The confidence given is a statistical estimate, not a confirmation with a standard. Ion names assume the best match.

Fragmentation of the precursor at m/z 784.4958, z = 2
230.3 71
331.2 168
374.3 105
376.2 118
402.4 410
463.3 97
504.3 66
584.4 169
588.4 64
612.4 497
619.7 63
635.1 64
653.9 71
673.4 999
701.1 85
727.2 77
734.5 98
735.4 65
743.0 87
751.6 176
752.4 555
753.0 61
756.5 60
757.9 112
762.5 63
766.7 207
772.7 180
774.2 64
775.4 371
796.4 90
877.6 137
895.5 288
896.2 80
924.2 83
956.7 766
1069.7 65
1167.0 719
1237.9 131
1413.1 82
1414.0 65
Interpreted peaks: 376.2 (y1); 463.3 (y2); 673.4 (y4); 772.7 (y5); 956.7 (y7); 1069.7 (y8); 1167.0 (y9); 1237.9 (y10); 619.7 (y10^2+); 331.2 (b1); 402.4 (b2); 612.4 (b4); 796.4 (b6); 895.5 (b7); 877.6 (b7-H2O); 374.3 (a2); 584.4 (a4 or y9^2+); 775.4 (p-H2O^2+)
Candidate: [+229.1629]-TAPLPSVPLSK[+229.1629] (very strong)
Modifications: a TMT 6/10/11-plex tag on the N-terminus and a TMT 6/10/11-plex tag on K11
Elemental formula: C67[13C]8H128N14[15N]2O19
Share of listed intensity explained: 70%
Bond coverage: 8 of 10
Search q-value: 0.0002
Residues the ladder does not order: P5-S6, P8-L9

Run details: The biological material was derived from Paratrimastix pyriformis. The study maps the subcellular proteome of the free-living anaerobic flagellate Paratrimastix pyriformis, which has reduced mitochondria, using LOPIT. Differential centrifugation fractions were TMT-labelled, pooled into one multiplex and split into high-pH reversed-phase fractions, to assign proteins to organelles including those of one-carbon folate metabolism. Experimental condition: material: cells; tmt channels: differential centrifugation subcellular fractions (LOPIT). The peptides come from proteins digested with trypsin. MS2 spectra: CID, acquired on Orbitrap Fusion. Low-resolution MS/MS; allow 0.5 m/z on fragment masses.